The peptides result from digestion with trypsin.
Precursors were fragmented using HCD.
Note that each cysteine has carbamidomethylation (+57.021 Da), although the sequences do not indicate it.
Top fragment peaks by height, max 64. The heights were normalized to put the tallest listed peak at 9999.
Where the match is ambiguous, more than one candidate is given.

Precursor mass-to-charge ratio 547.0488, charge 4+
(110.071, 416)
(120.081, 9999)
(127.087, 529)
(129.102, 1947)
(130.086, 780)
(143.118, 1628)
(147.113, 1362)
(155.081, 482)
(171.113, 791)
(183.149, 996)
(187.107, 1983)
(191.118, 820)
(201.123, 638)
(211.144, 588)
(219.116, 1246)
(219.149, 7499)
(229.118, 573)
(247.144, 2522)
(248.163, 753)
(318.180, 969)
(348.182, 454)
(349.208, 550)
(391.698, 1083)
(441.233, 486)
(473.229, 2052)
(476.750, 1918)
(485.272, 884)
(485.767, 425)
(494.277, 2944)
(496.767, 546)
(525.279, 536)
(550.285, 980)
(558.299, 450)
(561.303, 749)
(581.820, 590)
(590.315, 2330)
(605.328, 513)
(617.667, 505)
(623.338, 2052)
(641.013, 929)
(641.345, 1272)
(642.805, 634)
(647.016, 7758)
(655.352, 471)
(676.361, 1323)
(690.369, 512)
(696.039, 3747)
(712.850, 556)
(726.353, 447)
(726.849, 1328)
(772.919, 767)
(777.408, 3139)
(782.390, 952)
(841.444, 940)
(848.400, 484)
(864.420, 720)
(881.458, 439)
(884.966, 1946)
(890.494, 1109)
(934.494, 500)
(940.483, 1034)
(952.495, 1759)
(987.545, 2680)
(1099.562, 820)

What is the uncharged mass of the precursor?
Take the m/z, subtract 1.00728, multiply what remains by 4, and you get 2184.166 Da.

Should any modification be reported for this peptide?
No, none to report.

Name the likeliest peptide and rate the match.
1. VFAVSHGRESKPLTAQQTTK 0.99

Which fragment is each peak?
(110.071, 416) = imm(H)
(120.081, 9999) = imm(F)
(127.087, 529) = ?
(129.102, 1947) = y1-H2O
(130.086, 780) = y1-NH3
(143.118, 1628) = internal AV-CO
(147.113, 1362) = y1
(155.081, 482) = ?
(171.113, 791) = internal AV
(183.149, 996) = internal PL-CO
(187.107, 1983) = internal VS
(191.118, 820) = ?
(201.123, 638) = ?
(211.144, 588) = internal PL
(219.116, 1246) = ?
(219.149, 7499) = a2
(229.118, 573) = ?
(247.144, 2522) = b2
(248.163, 753) = y2
(318.180, 969) = b3
(348.182, 454) = ?
(349.208, 550) = y3
(391.698, 1083) = ?
(441.233, 486) = ?
(473.229, 2052) = ?
(476.750, 1918) = ?
(485.272, 884) = y9-H2O 2+
(485.767, 425) = y9-NH3 2+
(494.277, 2944) = y9 2+
(496.767, 546) = ?
(525.279, 536) = ?
(550.285, 980) = ?
(558.299, 450) = ?
(561.303, 749) = y15 3+
(581.820, 590) = ?
(590.315, 2330) = y16 3+
(605.328, 513) = y5
(617.667, 505) = ?
(623.338, 2052) = y17 3+
(641.013, 929) = ?
(641.345, 1272) = b6
(642.805, 634) = ?
(647.016, 7758) = y18 3+
(655.352, 471) = ?
(676.361, 1323) = y6
(690.369, 512) = ?
(696.039, 3747) = y19 3+
(712.850, 556) = ?
(726.353, 447) = ?
(726.849, 1328) = ?
(772.919, 767) = y14 2+
(777.408, 3139) = y7
(782.390, 952) = ?
(841.444, 940) = y15 2+
(848.400, 484) = ?
(864.420, 720) = ?
(881.458, 439) = ?
(884.966, 1946) = y16 2+
(890.494, 1109) = y8
(934.494, 500) = y17 2+
(940.483, 1034) = ?
(952.495, 1759) = ?
(987.545, 2680) = y9
(1099.562, 820) = ?

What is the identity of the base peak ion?
m/z 120.081 represents imm(F), namely the immonium ion of phenylalanine.

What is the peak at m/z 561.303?
mz=561.303; ion=y15 3+; description=the last 15 residues (HGRESKPLTAQQTTK), charge 3+